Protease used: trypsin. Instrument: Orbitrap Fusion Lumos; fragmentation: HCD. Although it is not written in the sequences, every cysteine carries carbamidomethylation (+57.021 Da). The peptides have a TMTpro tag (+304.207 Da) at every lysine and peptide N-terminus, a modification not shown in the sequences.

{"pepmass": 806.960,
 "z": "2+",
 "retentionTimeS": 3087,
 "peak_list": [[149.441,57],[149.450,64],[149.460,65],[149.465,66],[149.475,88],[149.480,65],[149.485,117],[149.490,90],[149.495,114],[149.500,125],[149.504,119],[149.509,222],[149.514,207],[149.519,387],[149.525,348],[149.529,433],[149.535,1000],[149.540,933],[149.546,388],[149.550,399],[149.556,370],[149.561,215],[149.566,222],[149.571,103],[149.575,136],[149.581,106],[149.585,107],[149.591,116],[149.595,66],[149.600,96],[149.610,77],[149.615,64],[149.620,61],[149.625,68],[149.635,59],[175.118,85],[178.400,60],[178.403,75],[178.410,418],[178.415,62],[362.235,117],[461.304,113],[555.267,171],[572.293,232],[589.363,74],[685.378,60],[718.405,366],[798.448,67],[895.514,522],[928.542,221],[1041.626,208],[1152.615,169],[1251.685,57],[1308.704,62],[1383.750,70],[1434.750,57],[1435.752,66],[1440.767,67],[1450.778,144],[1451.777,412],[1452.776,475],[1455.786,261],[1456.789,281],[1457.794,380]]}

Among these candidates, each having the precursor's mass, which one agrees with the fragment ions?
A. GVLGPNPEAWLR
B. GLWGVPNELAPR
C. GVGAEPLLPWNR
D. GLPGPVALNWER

Choice C, GVGAEPLLPWNR.

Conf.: 99%
Matched peaks:
175.118,y_1
572.293,y_4
685.378,y_5
895.514,y_7
1152.615,y_10
1251.685,y_11
362.235,b_1
461.304,b_2
589.363,b_4
718.405,b_5
928.542,b_7
1041.626,b_8
555.267,y_4-NH3